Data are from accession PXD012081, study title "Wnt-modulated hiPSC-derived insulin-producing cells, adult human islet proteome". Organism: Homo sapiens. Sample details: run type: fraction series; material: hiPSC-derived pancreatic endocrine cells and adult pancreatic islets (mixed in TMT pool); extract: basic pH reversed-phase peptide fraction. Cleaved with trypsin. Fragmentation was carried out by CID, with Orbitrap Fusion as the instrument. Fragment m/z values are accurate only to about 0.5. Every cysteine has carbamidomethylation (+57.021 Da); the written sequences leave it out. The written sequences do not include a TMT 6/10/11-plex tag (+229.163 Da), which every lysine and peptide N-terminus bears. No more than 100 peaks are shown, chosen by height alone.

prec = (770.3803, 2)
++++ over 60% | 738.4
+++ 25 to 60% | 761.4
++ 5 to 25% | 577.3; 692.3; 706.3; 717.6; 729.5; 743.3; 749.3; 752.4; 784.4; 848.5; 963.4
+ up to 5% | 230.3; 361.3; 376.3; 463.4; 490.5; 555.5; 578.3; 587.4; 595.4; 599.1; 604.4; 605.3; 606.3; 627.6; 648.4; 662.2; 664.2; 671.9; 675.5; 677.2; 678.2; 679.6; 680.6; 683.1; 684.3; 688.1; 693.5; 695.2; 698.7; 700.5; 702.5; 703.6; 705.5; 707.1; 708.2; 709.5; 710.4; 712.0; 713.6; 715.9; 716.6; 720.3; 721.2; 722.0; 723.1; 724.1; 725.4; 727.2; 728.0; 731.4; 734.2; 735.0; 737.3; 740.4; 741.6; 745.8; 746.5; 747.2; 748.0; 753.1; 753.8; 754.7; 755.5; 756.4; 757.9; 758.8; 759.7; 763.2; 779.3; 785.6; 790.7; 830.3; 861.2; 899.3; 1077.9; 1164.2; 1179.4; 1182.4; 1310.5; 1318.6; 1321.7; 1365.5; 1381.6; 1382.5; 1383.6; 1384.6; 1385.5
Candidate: MTDDPM[Oxidation]NNK
Estimated confidence: 90%
Not ruled out: nothing close
Modified residues: oxidation on M6
Calculated monoisotopic mass: 1538.7475 Da
Mass error: -0.9 ppm
Bond coverage: 2 of 8
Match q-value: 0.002
Protein: Guanine nucleotide exchange factor VAV2 (VAV2, P52735)
Location: 457-465
Taxon: Homo sapiens
Observed mass: 1538.746 Da
Marked peaks:
ion	m/z
b3	577.3
b3 iso1	578.3
b4	692.3
parent-H2O²⁺	761.4
y5	848.5
y6	963.4